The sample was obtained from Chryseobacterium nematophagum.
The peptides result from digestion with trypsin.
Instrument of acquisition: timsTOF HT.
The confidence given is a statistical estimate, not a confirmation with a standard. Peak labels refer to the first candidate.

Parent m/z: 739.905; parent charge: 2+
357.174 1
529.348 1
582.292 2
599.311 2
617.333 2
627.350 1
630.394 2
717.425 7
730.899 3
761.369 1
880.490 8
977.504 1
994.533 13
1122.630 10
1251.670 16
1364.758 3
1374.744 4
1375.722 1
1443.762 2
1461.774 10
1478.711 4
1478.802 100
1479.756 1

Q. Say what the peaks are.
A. 529.35 y4, 630.39 y5, 717.43 y6, 880.49 y7, 994.53 y8, 1122.63 y9, 1251.67 y10, 1364.76 y11, 357.17 b3, 599.31 b5, 977.50 y8-NH3, 617.33 y10-H2O 2+, 582.29 b5-NH3, 730.90 parent-H2O 2+, 1478.80 parent

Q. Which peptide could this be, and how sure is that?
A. NIEKNYSTQLLR, 0.99

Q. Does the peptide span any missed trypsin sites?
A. 1 missed, following K4.